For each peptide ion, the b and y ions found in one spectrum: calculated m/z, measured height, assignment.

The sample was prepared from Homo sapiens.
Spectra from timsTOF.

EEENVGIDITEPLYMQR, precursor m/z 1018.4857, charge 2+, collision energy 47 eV
303.178 87 y2
434.218 63 y3
502.178 72 b4
597.281 52 y4
601.246 100 b5
658.268 53 b6
710.365 32 y5
771.352 34 b7
807.418 50 y6
886.379 14 b8
936.461 33 y7
999.463 25 b9
1037.508 27 y8
1150.593 40 y9
1265.620 32 y10
1378.703 17 y11
1435.725 7 y12
1534.793 39 y13

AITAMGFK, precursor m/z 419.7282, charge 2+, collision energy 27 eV
286.176 38 b3
294.181 51 y2
351.203 65 y3
482.243 58 y4
553.280 53 y5
654.328 100 y6

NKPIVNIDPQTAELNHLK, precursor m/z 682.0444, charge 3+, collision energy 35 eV
243.145 36 b2
333.700 41 b6^2+
390.242 95 b7^2+
397.256 41 y3
453.282 36 b4
511.299 41 y4
527.288 39 y9^2+
552.350 26 b5
575.814 48 y10^2+
610.835 33 b11^2+
624.383 43 y5
633.328 66 y11^2+
666.393 80 b6
753.425 60 y6
779.477 47 b7
796.426 30 y14^2+
824.439 49 b15^2+
824.462 21 y7
852.968 43 y15^2+
894.504 42 b8
901.494 37 y16^2+
925.510 12 y8
1150.621 100 y10
1265.648 30 y11

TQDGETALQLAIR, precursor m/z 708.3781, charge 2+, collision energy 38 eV
288.203 36 y2
345.140 34 b3
359.240 28 y3
402.162 49 b4
472.324 81 y4
531.205 32 b5
600.383 41 y5
703.289 31 b7
713.467 49 y6
784.504 33 y7
885.552 61 y8
1014.594 29 y9
1057.516 6 b10
1071.616 42 y10
1186.643 100 y11
1314.701 32 y12

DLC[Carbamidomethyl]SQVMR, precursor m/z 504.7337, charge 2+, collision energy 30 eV
306.159 35 y2
405.228 31 y3
533.286 46 y4
620.318 87 y5
780.349 100 y6